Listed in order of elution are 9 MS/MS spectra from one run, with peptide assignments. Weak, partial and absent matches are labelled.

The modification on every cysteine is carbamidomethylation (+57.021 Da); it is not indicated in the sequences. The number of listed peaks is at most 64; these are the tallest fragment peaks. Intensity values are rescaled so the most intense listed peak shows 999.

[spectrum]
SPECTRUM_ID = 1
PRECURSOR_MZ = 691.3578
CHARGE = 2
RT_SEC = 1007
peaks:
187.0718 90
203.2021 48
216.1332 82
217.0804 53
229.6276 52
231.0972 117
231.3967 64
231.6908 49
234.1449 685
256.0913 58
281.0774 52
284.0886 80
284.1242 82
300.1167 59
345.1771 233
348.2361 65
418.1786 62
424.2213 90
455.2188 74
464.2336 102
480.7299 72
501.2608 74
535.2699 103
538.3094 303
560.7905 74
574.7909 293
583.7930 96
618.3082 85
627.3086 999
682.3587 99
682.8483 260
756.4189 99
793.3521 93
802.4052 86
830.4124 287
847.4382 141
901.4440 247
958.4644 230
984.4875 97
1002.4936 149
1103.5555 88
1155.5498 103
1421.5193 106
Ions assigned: 234.14 -> y2 +SK | 464.23 -> y4 +TE | 535.27 -> y5 +A | 847.44 -> b6 | 424.22 -> b6++ | 574.79 -> b9++ +ATE | 618.31 -> b10++ +S | 216.13 -> y2-H2O | 345.18 -> y3-H2O | 538.31 -> b4-NH3 | 830.41 -> b6-NH3 | 901.44 -> b7-NH3 | 1002.49 -> b8-NH3 | 501.26 -> b8-H2O++ | 682.36 -> precursor-H2O++ | 682.85 -> precursor-NH3++ | 217.08 -> ES internal | 231.10 -> TE internal
ID: RRLEYEATESK
Assignment confidence: fairly high
Bond coverage: 4 of 10

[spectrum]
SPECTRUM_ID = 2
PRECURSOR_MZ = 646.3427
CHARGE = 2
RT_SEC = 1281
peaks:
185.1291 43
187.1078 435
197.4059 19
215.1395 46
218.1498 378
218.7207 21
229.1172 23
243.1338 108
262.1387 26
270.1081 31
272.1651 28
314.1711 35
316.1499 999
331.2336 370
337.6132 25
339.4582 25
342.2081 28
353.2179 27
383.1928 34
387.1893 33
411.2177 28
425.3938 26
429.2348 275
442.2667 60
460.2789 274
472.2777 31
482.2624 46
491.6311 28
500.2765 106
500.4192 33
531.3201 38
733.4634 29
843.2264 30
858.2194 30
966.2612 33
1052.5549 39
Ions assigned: none
ID: no reliable match

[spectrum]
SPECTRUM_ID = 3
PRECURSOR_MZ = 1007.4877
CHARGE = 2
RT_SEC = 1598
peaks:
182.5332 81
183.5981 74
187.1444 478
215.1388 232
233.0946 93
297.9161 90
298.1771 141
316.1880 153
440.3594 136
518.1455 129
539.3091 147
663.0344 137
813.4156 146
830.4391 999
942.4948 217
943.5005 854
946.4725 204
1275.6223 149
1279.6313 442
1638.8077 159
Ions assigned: none
ID: no reliable match

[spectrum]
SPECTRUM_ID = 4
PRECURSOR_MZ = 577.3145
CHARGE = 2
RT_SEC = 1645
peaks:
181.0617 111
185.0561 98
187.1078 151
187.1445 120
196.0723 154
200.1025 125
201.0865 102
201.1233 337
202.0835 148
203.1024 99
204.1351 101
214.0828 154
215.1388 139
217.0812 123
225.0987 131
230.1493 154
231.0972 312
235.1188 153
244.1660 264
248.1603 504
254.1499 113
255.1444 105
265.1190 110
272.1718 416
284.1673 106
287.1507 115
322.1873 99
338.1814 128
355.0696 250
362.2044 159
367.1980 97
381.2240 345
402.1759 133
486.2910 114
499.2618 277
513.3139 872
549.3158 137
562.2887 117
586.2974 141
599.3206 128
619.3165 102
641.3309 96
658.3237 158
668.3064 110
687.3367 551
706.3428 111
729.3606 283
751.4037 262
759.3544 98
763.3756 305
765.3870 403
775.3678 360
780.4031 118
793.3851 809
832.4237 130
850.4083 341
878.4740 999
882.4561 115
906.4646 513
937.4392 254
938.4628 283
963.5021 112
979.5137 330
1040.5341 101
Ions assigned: 248.16 -> y2 +TK | 619.32 -> b5 | 706.34 -> b6 +S | 793.39 -> b7 +S | 906.46 -> b8 +L | 230.15 -> y2-H2O | 287.15 -> b2-NH3 | 402.18 -> b3-NH3 | 775.37 -> b7-H2O | 765.39 -> a7 | 878.47 -> a8
ID: FRDVTSSLTK
Assignment confidence: medium

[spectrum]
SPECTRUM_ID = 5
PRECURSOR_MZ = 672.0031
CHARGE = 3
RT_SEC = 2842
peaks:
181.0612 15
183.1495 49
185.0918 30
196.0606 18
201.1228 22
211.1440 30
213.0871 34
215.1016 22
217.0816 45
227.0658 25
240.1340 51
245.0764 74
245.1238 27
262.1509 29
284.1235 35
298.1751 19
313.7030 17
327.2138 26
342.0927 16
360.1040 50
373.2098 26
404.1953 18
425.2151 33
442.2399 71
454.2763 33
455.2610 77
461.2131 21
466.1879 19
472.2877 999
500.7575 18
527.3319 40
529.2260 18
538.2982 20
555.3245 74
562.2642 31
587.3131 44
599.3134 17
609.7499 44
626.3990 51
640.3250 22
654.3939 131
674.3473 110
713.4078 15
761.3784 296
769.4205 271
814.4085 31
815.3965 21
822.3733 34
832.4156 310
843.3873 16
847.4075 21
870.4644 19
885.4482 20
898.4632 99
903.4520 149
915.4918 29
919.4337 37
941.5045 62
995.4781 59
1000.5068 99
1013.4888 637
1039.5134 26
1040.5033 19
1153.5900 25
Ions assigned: none
ID: none found
Part of the spectrum fits: GIRDIVDEDPAASSDPLSR, 3+, precursor 671.67. Ions: 262.15 -> y2 | 327.21 -> b3 | 442.24 -> b4 | 472.29 -> y4 | 555.32 -> b5 | 587.31 -> y5 | 654.39 -> b6 | 674.35 -> y6 | 761.38 -> y7 | 769.42 -> b7 | 832.42 -> y8 | 898.46 -> b8 | 903.45 -> y9 | 1000.51 -> y10 | 1013.49 -> b9

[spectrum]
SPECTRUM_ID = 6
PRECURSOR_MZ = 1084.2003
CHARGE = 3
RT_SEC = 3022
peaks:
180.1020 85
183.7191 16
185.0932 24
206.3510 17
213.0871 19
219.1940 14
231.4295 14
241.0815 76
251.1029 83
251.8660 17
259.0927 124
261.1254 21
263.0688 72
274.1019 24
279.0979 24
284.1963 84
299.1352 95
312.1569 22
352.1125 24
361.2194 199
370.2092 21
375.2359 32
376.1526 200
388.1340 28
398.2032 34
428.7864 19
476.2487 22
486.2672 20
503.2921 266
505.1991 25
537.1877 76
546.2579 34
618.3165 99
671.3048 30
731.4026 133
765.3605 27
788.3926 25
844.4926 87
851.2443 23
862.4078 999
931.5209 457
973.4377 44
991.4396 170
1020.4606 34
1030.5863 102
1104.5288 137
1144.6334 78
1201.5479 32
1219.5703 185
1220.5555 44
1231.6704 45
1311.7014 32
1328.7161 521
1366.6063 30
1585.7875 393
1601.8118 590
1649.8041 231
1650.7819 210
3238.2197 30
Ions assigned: none
ID: unidentified

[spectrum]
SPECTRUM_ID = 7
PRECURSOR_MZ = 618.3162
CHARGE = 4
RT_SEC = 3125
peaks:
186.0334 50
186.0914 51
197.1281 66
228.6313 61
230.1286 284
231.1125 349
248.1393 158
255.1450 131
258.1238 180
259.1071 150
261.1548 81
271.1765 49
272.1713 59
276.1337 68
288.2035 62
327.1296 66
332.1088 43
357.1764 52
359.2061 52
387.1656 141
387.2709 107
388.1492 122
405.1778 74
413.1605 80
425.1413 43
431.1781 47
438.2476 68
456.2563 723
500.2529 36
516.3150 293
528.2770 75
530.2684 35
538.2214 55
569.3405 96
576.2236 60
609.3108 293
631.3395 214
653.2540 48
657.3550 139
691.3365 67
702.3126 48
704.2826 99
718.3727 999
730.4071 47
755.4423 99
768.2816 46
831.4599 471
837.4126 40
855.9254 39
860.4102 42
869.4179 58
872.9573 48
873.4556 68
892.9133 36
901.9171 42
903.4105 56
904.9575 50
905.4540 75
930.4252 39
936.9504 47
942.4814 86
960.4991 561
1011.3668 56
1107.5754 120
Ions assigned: none
ID: none found

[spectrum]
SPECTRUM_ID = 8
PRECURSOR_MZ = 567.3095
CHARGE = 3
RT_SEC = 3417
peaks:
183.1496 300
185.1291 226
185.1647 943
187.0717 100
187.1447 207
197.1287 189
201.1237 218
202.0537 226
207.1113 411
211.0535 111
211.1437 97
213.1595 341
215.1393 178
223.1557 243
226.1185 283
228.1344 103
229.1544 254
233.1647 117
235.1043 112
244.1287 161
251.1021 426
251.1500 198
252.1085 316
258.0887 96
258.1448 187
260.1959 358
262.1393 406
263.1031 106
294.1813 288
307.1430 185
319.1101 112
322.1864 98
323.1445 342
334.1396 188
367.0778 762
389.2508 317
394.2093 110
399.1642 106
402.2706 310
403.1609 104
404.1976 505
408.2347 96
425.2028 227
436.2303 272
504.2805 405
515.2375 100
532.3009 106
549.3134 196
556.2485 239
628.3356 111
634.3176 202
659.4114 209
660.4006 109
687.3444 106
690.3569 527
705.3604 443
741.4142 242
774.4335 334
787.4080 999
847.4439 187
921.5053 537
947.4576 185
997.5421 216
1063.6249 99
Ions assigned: none
ID: no confident match

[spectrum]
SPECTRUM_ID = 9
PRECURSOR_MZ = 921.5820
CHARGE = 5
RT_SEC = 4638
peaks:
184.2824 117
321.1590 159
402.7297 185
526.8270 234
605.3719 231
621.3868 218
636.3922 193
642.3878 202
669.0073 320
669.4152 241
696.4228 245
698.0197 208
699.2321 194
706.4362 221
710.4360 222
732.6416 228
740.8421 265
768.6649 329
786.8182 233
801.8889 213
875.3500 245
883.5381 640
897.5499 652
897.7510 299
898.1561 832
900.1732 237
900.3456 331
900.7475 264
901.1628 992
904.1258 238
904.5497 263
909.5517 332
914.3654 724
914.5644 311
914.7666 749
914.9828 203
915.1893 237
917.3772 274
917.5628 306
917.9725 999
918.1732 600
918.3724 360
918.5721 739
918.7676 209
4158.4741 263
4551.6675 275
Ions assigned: none
ID: unassigned

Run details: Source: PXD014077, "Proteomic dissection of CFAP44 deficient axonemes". The sample originates from Leishmania mexicana MHOM/GT/2001/U1103. Sample conditions: strain: MHOM/GT/2001/U1103 Cas9 T7; material: flagellar skeletons (axonemes) of promastigotes; genotype: parental (Cas9 T7); extract: detergent- and salt-insoluble flagellar skeleton fraction. Proteins were digested with trypsin. Instrument used: Q Exactive. Fragmentation used: HCD.